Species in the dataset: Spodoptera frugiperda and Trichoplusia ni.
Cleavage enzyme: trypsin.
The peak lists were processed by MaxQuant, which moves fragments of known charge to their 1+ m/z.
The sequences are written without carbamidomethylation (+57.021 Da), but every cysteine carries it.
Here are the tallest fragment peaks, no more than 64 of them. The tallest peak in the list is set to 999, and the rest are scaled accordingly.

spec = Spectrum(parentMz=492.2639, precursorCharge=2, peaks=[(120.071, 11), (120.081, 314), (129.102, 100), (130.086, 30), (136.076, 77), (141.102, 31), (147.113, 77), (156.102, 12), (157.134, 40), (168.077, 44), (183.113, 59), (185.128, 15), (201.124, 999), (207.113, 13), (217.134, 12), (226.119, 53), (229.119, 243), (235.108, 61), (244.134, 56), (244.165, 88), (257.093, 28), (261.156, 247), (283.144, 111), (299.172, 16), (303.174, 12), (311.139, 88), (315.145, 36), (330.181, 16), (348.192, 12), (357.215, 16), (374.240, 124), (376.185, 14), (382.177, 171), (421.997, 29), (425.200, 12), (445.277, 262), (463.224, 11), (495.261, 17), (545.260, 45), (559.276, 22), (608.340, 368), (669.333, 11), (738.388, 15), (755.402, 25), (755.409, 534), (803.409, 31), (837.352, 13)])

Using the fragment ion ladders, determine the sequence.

Precursor record: m/z 492.2639 | charge 2+ | neutral mass 982.513 Da.

In the y series, reading runs from the C-terminus and begins at water plus a proton (19.018):
y1 147.113: +128.095 = K
y2 261.156: +114.043 = N
y3 374.240: +113.084 = L/I
y4 445.277: +71.037 = A
y5 608.340: +163.063 = Y
y6 755.409: +147.069 = F
Subtract the last y ion from the whole peptide (MH+): 228.11 = a gap consistent with D + L/I, or E + V, or M + P

b ions read from the N-terminal end; the starting point is a proton (1.007):
b2 229.119: +228.112 = a gap consistent with D + L/I, or E + V, or M + P
b3 376.185: +147.066 = F

These steps get as far as <228.112>FYALNK, leaving the gaps open. Any L could be I.

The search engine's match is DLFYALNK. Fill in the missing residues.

DL weighs 228.111, for the gap of 228.112.
Its calculated mass is 982.512 Da, and the precursor gives 982.513.

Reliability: 0.99
Assignments: 201.12 -> a2, 755.41 -> y6, 608.34 -> y5, 120.08 -> imm F, 445.28 -> y4, 261.16 -> y2, 229.12 -> b2, 382.18 -> int(FYA), 374.24 -> y3, 283.14 -> int(FY-CO), 129.10 -> y1-H2O, 311.14 -> int(FY), 136.08 -> imm Y, 147.11 -> y1, 235.11 -> int(YA), 157.13 -> int(AL-CO), 130.09 -> y1-NH3, 495.26 -> int(LFYA), 357.22 -> y3-NH3, 299.17 -> int(ALN), 185.13 -> int(AL), 738.39 -> y6-NH3, 376.19 -> b3, 207.11 -> int(YA-CO), 348.19 -> a3